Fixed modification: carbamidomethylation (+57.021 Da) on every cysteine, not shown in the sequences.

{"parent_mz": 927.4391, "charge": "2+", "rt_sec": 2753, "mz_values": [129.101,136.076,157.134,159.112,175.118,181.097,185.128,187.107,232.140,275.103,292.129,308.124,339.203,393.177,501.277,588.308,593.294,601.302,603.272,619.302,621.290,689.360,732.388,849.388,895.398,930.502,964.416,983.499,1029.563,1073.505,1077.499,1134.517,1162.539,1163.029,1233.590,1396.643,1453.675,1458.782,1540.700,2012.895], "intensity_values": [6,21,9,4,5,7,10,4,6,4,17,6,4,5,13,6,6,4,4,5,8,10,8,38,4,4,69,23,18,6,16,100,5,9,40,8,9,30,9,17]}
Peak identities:
- 136.076: Imm-Y
- 157.134: a2
- 175.118: y1
- 185.128: b2
- 232.140: y2
- 308.124: int. SGY
- 501.277: y5
- 588.308: y6
- 593.294: a6
- 603.272: b6-H2O
- 621.290: b6
- 689.360: y7
- 849.388: y8
- 964.416: y9
- 1077.499: y10
- 1134.517: y11
- 1233.590: y12
- 1396.643: y13
- 1453.675: y14
- 1540.700: y15
Call: ALESGYVGIN(+0.98)CTSPTAGR 99%
Mods: deamidation on N10 | Matched intensity: 68% | Bonds covered: 14 of 17 | Protein's organism: Sordaria macrospora | Observed mass: 1852.864 Da

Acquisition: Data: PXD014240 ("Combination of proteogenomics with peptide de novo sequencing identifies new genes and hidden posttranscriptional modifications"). The sample was obtained from Sordaria macrospora. Sample details: strain: R19027 (wild type); genotype: wild type; genome: PRJNA391581; material: mycelium; time: 7 days; medium: BMM liquid medium; method: trypsin digestion, pH 8. Enzyme: trypsin.